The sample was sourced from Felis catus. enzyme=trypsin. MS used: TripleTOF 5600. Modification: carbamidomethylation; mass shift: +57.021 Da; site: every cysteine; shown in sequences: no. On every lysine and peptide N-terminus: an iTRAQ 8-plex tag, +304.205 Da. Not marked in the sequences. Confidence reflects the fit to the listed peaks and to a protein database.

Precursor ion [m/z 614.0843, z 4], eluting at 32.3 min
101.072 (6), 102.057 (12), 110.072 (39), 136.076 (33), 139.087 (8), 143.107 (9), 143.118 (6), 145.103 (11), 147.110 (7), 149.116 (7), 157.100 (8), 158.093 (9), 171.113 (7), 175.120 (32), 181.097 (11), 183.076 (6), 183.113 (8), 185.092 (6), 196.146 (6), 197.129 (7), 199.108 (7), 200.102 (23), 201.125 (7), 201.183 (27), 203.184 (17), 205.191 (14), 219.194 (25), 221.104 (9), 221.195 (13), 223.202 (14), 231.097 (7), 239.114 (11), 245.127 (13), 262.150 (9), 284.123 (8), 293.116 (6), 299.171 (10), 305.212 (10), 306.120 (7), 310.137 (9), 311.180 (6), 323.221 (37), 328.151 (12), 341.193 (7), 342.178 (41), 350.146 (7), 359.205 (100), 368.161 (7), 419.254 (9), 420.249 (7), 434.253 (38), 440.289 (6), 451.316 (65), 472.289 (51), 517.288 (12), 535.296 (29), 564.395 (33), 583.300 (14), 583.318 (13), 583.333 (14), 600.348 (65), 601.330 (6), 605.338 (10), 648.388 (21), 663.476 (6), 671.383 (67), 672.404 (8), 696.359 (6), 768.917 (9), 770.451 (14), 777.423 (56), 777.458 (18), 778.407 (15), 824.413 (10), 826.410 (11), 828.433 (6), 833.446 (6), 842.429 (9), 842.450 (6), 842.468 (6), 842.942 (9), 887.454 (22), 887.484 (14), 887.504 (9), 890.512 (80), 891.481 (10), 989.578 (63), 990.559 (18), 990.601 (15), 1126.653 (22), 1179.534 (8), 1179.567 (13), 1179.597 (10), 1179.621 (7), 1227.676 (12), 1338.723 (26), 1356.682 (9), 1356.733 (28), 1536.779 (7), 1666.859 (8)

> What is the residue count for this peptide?
The peptide has 19 residues.

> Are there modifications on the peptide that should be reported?
The answer is no.

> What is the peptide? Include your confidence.
ETIELVHTEPTEVAQLPSR
Reliability: high, 99%

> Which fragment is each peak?
immonium Q at 101.072, immonium H at 110.072, VA-CO internal at 143.118, y1-NH3 at 158.093, VA internal at 171.113, y1 at 175.120, PT-H2O internal at 181.097, PS internal at 185.092, PT internal at 199.108, AQ internal at 200.102, HT-H2O internal at 221.104, TE internal at 231.097, HT internal at 239.114, y2-NH3 at 245.127, y2 at 262.150, VAQ internal at 299.171, tag ion at 305.212, TEP internal at 328.151, y3-H2O at 341.193, y3-NH3 at 342.178, y3 at 359.205, b1 at 434.253, y4 at 472.289, b2-H2O at 517.288, b2 at 535.296, y5-NH3 at 583.318, y5 at 600.348, b8-H2O++ at 605.338, b3 at 648.388, y6 at 671.383, b11-H2O++ at 768.917, y7 at 770.451, b4 at 777.423, b12-H2O++ at 833.446, b12++ at 842.450, b5 at 890.512, b6 at 989.578, b7 at 1126.653, b8 at 1227.676, b9-H2O at 1338.723, b9 at 1356.733

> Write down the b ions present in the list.
b1, b2, b3, b4, b5, b6, b7, b8, b9 and b12.

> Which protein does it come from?
Toll-like receptor 9 (TWF2, A0ABI8A3K9), residues 210 to 228.

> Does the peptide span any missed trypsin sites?
None were missed.